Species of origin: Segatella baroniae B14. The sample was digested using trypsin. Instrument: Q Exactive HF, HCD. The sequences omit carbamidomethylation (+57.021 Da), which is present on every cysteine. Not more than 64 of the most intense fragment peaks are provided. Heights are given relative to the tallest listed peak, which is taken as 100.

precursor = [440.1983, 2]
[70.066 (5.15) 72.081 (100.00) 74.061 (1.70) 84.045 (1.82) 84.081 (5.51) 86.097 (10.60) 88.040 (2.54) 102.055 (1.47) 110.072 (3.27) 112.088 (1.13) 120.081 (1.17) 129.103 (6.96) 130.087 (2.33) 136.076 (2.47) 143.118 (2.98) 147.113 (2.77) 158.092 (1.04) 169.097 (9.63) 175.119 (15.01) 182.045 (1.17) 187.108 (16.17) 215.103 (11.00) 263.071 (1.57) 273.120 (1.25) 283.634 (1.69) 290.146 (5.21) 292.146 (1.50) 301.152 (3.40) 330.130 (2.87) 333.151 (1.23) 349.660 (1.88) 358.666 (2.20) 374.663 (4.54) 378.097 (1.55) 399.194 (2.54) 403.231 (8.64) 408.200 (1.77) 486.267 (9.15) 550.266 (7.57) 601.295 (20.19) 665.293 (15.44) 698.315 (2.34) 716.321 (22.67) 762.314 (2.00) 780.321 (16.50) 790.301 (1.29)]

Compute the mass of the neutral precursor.
It is 878.382 Da, since (m/z − 1.00728) × 2 gives that value.

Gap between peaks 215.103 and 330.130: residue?
The spacing of 115.027 matches aspartate (D), whose residue mass is 115.027.

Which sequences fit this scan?
VDDM(+15.99)LDR
Certainty: 0.99

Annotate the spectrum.
72.08: imm(V); 86.10: imm(L/I); 88.04: imm(D); 112.09: imm(R-NH3); 158.09: y1-NH3; 175.12: y1; 187.11: a2; 215.10: b2; 263.07: int(DM(+15.99)); 273.12: y2-NH3; 290.15: y2; 301.15: y5-CH4SO++; 330.13: b3; 333.15: y5++; 378.10: int(DDM(+15.99)); 403.23: y3; 408.20: prec-CH4SO++; 486.27: y4-CH4SO; 550.27: y4; 601.30: y5-CH4SO; 665.29: y5; 716.32: y6-CH4SO; 762.31: y6-H2O; 780.32: y6